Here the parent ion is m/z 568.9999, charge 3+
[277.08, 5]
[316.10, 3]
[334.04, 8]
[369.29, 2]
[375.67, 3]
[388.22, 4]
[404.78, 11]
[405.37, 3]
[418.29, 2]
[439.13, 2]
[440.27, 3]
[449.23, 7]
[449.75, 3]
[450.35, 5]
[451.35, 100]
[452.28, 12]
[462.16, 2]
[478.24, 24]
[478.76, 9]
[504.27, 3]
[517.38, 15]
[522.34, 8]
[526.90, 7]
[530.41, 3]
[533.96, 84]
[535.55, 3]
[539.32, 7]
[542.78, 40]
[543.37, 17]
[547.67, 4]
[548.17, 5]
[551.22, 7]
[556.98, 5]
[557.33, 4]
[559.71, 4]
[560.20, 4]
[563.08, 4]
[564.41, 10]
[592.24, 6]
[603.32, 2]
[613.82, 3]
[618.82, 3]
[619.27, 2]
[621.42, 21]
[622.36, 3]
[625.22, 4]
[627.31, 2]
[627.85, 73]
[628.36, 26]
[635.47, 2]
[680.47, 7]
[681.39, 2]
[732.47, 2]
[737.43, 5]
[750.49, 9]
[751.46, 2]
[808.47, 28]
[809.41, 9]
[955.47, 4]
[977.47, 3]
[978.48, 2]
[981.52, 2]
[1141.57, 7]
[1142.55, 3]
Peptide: [+304.2071]-IVYGAM[+15.9949]EGLK[+304.2071] - near certain
Modified residues: a TMTpro tag on the N-terminus, oxidation on M6 and a TMTpro tag on K10
Molecular formula: C65[13C]14H131N13[15N]4O21S
Calculated monoisotopic mass: 1703.9777 Da
Mass error: +0.1 ppm
Share of listed intensity explained: 72%
Bonds covered: 9 of 9
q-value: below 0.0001
Protein: Small ribosomal subunit protein uS7 (rpsG, A0A291QDM7)
Observed mass: 1703.978 Da
Order taken from the database: none
Peaks accounted for: 451.35 [y1], 564.41 [y2], 621.42 [y3], 750.49 [y4], 449.23 [y5^2], 418.29 [b1], 517.38 [b2], 680.47 [b3], 737.43 [b4], 808.47 [b5], 404.78 [b5^2], 955.47 [b6], 478.24 [b6^2], 542.78 [b7^2], 1141.57 [b8], 627.85 [b9^2], 732.47 [y4-H2O], 533.96 [b7-H2O^2], 618.82 [b9-H2O^2], 452.28 [y1 isotope], 622.36 [y3 isotope], 681.39 [b3 isotope], 751.46 [y4 isotope], 809.41 [b5 isotope], 1142.55 [b8 isotope]

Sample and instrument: The sample under study is from Streptomyces formicae. Sample details: material: whole-cell biomass; medium: SFM agar; time: 5 days growth. Proteins were digested with trypsin. Spectra were recorded on Orbitrap Eclipse using CID fragmentation. Fragment m/z values are accurate only to about 0.5.